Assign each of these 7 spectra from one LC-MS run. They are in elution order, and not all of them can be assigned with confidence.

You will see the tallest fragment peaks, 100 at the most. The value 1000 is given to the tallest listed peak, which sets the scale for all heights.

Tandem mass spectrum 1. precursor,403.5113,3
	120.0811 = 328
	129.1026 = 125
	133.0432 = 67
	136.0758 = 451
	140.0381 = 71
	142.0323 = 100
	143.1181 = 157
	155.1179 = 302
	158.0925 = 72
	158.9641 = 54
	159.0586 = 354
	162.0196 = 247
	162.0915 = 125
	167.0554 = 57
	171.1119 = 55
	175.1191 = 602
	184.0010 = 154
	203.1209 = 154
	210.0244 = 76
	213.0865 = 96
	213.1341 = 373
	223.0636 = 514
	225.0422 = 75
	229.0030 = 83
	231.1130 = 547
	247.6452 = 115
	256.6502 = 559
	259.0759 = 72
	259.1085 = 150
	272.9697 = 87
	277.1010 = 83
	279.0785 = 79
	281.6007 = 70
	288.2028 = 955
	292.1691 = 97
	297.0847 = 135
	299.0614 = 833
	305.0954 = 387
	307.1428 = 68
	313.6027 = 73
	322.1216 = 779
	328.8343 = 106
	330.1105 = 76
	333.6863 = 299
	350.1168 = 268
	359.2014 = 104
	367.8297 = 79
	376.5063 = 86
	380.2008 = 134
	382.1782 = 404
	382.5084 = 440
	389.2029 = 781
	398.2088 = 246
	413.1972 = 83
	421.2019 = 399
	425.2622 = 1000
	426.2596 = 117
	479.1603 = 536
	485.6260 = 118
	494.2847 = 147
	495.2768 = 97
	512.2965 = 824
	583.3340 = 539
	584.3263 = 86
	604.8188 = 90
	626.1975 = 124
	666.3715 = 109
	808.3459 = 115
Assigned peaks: {"175.1191": "y1+ +R", "288.2028": "y2+ +L", "425.2622": "y3+ +H", "213.1341": "y3++", "512.2965": "y4+ +S", "256.6502": "y4++", "583.3340": "y5+ +A", "292.1691": "y5++", "350.1168": "b2+ +[Delta:H(2)C(2)]-C[Carbamidomethyl]Y", "479.1603": "b3+ +E", "626.1975": "b4+ +M[Oxidation]", "158.0925": "y1-NH3+", "494.2847": "y4-H2O+", "247.6452": "y4-H2O++", "666.3715": "y6-CH4SO+", "421.2019": "y7-H2O++", "159.0586": "a1+", "322.1216": "a2+", "382.1782": "precursor-CH4SO+++", "133.0432": "imm. C(cam)", "136.0758": "imm. Y"}
Best candidate: [Delta:H(2)C(2)]-C[Carbamidomethyl]YEM[Oxidation]ASHLR - highly likely, 90%
Mods: an acetaldehyde adduct on the N-terminus, carbamidomethylation on C1 and oxidation on M4
Monoisotopic mass: 1207.5114 Da
Organism: Homo sapiens

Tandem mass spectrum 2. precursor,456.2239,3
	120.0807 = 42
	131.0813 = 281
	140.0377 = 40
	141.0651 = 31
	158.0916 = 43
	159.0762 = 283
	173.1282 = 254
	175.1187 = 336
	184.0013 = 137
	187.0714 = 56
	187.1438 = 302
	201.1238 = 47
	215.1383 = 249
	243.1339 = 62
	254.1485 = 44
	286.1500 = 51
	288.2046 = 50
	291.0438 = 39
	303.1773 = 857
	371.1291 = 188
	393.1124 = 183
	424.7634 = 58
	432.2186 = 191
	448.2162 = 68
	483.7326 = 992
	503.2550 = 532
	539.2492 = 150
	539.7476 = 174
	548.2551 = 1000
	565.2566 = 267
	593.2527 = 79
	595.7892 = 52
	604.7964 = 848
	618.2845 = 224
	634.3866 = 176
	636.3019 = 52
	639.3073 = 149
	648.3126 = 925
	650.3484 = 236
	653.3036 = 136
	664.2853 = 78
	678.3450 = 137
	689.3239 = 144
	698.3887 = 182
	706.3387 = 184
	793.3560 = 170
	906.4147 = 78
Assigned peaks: none
Best candidate: no reliable match

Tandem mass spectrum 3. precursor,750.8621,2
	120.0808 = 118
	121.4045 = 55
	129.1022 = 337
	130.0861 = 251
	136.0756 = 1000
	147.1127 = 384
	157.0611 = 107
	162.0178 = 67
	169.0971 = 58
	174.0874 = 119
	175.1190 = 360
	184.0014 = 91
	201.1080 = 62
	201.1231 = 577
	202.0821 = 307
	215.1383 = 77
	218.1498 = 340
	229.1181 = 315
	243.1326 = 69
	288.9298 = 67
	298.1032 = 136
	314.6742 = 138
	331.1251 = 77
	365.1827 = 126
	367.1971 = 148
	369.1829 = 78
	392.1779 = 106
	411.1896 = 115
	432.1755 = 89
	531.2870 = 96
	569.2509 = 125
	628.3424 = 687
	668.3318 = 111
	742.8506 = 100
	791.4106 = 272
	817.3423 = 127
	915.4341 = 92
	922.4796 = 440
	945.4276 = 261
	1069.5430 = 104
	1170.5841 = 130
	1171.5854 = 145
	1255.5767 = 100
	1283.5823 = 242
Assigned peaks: {"147.1127": "y1+ +K", "218.1498": "y2+ +A", "922.4796": "y8+", "1069.5430": "y9+ +F", "1170.5841": "y10+ +T", "202.0821": "b2+ +NS", "331.1251": "b3+ +E", "432.1755": "b4+ +T", "1283.5823": "b11+", "129.1022": "y1-H2O+", "130.0861": "y1-NH3+", "201.1231": "y2-NH3+", "174.0874": "a2+", "1255.5767": "a11+", "120.0808": "imm. F", "1171.5854": "y10+ M+1"}
Best candidate: NSETFPTILEEAK + a sodium ion in place of a proton (+21.982 Da) (site open) - highly likely, 90%
Organism: Homo sapiens

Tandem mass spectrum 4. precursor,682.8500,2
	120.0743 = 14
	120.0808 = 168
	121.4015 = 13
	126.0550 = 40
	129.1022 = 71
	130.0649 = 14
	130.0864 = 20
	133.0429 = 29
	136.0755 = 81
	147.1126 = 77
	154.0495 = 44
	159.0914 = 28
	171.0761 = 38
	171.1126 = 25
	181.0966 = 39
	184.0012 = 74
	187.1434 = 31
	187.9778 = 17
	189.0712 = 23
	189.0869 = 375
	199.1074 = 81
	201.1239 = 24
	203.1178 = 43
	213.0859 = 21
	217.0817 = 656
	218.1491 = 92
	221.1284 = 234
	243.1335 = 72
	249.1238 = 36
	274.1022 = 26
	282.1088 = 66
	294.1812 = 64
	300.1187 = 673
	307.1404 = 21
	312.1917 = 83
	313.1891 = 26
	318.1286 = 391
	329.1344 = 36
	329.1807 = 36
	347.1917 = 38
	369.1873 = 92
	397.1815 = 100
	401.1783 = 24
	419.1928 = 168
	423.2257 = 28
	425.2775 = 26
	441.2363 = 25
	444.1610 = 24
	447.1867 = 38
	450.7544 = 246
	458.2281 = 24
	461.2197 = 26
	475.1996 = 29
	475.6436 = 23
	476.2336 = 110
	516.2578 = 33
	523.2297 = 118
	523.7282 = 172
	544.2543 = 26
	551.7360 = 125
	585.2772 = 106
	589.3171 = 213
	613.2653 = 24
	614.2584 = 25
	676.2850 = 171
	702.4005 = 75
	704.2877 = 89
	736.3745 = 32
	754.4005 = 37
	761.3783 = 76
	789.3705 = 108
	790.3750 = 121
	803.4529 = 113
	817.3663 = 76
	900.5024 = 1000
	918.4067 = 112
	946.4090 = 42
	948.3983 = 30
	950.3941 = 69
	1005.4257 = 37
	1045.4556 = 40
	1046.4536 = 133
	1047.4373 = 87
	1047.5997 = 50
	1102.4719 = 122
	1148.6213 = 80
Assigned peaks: {"147.1126": "y1+ +K", "218.1491": "y2+ +A", "347.1917": "y3+ +E", "476.2336": "y4+ +E", "589.3171": "y5+ +L", "702.4005": "y6+ +I", "803.4529": "y7+ +T", "900.5024": "y8+ +P", "450.7544": "y8++", "1148.6213": "y10+ +TF", "217.0817": "b2+ +SE", "318.1286": "b3+ +T", "129.1022": "y1-H2O+", "130.0864": "y1-NH3+", "201.1239": "y2-NH3+", "329.1807": "y3-H2O+", "458.2281": "y4-H2O+", "300.1187": "b3-H2O+", "447.1867": "b4-H2O+", "189.0869": "a2+", "171.1126": "internal PT-CO", "181.0966": "internal PT-H2O", "199.1074": "internal PT", "221.1284": "internal TF-CO", "243.1335": "internal LE", "249.1238": "internal TF", "294.1812": "internal PTI-H2O", "312.1917": "internal PTI", "425.2775": "internal PTIL", "120.0808": "imm. F"}
Best candidate: SETFPTILEEAK - almost certain, 99%
Mods: none
Monoisotopic mass: 1363.6871 Da
Organism: Homo sapiens
Peptide ends: one end was not made by the enzyme

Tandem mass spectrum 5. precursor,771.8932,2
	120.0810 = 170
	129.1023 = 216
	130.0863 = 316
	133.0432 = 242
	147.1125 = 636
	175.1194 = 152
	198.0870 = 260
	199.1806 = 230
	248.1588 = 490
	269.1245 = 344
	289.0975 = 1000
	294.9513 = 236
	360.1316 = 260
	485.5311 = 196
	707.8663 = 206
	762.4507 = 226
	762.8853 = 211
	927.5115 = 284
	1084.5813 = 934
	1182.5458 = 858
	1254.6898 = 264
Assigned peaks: {"147.1125": "y1+ +K", "248.1588": "y2+ +T", "1084.5813": "y10+", "1254.6898": "y12+ +AV", "707.8663": "y13++ +C[Carbamidomethyl]", "289.0975": "b3+ +AGC[Carbamidomethyl]", "360.1316": "b4+ +A", "1182.5458": "b12+", "129.1023": "y1-H2O+", "130.0863": "y1-NH3+", "762.8853": "precursor-H2O++", "133.0432": "imm. C(cam)"}
Best candidate: AGC[Carbamidomethyl]AVTSLLASELTK + a sodium ion in place of a proton (+21.982 Da) (site open) - highly likely, 90%
Organism: Homo sapiens

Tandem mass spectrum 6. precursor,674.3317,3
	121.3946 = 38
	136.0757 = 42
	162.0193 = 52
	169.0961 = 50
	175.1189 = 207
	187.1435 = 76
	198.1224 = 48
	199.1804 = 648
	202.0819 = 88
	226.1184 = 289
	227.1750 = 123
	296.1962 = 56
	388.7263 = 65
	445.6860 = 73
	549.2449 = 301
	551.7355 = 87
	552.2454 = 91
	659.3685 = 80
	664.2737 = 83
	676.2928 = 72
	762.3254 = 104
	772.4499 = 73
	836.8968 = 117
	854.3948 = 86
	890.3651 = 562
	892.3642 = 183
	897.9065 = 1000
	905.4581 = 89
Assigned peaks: none
Best candidate: none found

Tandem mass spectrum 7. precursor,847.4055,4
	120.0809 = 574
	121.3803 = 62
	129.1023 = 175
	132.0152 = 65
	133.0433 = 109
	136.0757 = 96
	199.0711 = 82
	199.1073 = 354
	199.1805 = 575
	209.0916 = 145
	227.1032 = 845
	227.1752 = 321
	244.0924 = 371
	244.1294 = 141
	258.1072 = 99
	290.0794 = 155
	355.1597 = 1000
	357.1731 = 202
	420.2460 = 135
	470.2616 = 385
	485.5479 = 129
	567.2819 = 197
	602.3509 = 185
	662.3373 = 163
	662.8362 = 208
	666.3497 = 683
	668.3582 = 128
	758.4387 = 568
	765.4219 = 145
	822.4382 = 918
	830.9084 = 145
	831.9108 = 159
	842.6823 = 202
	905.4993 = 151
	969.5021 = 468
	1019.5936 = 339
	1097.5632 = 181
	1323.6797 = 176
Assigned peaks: {"420.2460": "y4+", "567.2819": "y5+ +M[Oxidation]", "666.3497": "y6+ +V", "765.4219": "y7+ +V", "822.4382": "y8+ +G", "969.5021": "y9+ +F", "1097.5632": "y10+ +Q", "1323.6797": "y12+ +PE", "662.3373": "y12++", "227.1752": "b2+ +IL", "470.2616": "b4+ +NE", "129.1023": "y1-H2O+", "602.3509": "y6-CH4SO+", "758.4387": "y8-CH4SO+", "199.1805": "a2+", "199.1073": "internal EP-CO", "209.0916": "internal EP-H2O", "227.1032": "internal EP", "244.0924": "internal NE", "244.1294": "internal KN[Deamidated]", "258.1072": "internal EQ", "290.0794": "internal C[Carbamidomethyl]E", "355.1597": "internal PEQ", "120.0809": "imm. F", "133.0433": "imm. C(cam)", "136.0757": "imm. Y", "662.8362": "y12++ M+1"}
Best candidate: ILNELAELKN[Deamidated]EYDDLC[Carbamidomethyl]EPEQFGVVM[Oxidation]SSVK - more likely than not, 65%; ILNELAELKNEYDDLC[Carbamidomethyl]EPEQFGVVM[Oxidation]SSVK selected as M+1 - less likely, 25%
Deamidation and a 13C precursor both add about 1 Da.
Organism: Homo sapiens

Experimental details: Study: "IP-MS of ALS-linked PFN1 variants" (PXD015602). Source organism: Homo sapiens. Proteolysis: trypsin. For these measurements the instrument was Q Exactive and fragmentation was done by HCD.